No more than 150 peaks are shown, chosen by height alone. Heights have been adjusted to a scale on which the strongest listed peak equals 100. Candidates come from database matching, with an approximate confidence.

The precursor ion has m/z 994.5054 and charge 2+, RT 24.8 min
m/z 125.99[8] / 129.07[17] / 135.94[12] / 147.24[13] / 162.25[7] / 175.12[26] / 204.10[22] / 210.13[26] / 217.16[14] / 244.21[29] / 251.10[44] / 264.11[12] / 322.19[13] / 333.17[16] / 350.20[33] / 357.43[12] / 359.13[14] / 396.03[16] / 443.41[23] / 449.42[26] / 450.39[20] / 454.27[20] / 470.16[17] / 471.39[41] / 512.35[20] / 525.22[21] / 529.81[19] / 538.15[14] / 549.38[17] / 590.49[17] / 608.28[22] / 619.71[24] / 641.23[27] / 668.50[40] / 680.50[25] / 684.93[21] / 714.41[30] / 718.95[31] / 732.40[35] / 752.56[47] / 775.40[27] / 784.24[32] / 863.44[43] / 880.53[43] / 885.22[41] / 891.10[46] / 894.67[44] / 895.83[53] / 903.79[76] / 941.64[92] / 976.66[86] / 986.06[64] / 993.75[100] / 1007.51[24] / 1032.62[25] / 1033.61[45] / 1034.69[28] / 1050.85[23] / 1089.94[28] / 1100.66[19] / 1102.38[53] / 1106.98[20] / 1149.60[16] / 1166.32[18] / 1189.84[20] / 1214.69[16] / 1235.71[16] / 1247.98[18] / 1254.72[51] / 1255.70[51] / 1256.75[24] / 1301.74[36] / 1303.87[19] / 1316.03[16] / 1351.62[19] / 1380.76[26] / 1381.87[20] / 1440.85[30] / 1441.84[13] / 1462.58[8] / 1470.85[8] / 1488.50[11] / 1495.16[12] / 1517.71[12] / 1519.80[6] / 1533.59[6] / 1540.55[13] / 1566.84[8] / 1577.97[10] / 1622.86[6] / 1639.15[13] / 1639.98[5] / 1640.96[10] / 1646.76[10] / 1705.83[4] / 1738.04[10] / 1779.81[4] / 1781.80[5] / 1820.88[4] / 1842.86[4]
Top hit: HIVVVGSM(+15.99)GGTNPDHPLNK 90%
PTMs: oxidation on M8
Elemental formula: C85H138N26O27S
Precursor mass error: +0.9 ppm
Share of listed intensity explained: 14%
Bonds covered: 8 of 18
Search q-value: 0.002
Order taken from the database: H1-I2, G6-M8, G9-D14, P16-N18
Peak assignments: y1 at 147.24; y4 at 471.39; y5 at 608.28; y11 at 1149.60; y14 at 1440.85; y17 at 1738.04; b2 at 251.10; b3 at 350.20; b4 at 449.42; b14 at 1380.76; b15 at 1517.71; y1-H2O at 129.07; y4-NH3 at 454.27; a3 at 322.19; b14 M+1 at 1381.87; y14 M+1 at 1441.84

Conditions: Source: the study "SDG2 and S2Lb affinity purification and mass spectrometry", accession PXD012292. Sample origin: Arabidopsis thaliana. Digestion enzyme: trypsin. Measured on Orbitrap Fusion. MS2 resolution: low (0.5 m/z tolerance).